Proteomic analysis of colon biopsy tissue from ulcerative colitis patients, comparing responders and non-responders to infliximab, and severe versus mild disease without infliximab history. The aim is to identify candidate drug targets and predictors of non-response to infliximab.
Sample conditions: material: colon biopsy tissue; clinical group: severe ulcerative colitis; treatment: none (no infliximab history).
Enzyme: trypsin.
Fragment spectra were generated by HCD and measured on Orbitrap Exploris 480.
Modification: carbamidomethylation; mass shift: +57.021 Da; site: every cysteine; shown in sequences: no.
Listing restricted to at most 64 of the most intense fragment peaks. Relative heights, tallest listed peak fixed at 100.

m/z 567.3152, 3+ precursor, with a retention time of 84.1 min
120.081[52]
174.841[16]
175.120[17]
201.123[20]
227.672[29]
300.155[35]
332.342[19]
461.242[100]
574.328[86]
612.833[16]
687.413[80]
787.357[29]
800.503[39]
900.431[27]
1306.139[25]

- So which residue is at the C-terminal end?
  Arginine (R).

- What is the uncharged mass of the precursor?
  From (m/z − 1.00728) × 3 we get 1698.924 Da.

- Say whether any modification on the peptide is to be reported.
  No, there is none to report.

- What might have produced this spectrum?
  LDAMPVCLLLLGTQR [99%]

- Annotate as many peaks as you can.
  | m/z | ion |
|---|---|
| 175.12 | y1 |
| 201.12 | a2 |
| 300.16 | b3 |
| 461.24 | y4 |
| 574.33 | y5 |
| 687.41 | y6 |
| 787.36 | b7 |
| 800.50 | y7 |
| 900.43 | b8 |

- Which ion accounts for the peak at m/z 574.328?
  Ion y5 is the peak at m/z 574.328: the last 5 residues (LGTQR), charge 1+.